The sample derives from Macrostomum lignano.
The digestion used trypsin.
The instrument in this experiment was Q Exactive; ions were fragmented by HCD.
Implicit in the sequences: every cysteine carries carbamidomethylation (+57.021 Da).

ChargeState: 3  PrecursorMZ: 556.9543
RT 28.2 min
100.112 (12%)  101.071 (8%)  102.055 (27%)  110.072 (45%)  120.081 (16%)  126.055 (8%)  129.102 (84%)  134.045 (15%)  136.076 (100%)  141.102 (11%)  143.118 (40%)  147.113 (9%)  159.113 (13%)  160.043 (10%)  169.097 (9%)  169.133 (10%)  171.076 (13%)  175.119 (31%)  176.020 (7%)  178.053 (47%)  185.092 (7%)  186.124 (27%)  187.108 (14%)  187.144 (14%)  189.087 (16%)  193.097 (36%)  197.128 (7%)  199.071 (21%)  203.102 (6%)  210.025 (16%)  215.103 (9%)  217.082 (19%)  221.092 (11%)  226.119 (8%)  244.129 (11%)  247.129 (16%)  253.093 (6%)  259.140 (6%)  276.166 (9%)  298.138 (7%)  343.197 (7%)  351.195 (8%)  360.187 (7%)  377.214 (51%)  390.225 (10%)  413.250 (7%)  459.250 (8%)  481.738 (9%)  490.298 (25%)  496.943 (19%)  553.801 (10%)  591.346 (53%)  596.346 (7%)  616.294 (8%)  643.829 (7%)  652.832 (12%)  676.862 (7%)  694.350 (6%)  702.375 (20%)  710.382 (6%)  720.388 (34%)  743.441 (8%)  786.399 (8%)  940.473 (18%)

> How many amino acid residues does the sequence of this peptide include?
A total of 15 residues.

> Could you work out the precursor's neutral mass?
Result 1667.841 Da; calc: (m/z − 1.00728) × 3.

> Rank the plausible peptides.
VDKESGIGYETITTR
Estimated probability: 99%

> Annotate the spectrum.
{"imm E": 102.055, "imm Y": 136.076, "y1": 175.119, "a2": 187.108, "b2": 215.103, "y2-NH3": 259.140, "y2": 276.166, "b3": 343.197, "y3-NH3": 360.187, "y3": 377.214, "y4": 490.298, "y5": 591.346, "b6": 616.294, "y6-H2O": 702.375, "y6": 720.388, "b8": 786.399, "y8": 940.473}

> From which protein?
VWFA domain-containing protein (A0A1I8G8D6), residues 348 to 362 (not unique: other genes encoding it, 1).

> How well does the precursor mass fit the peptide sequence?
Taking 556.9528 as the calculated m/z, the error equals +2.7 ppm.

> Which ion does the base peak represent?
Ion imm Y is the peak at m/z 136.076: the immonium ion of tyrosine.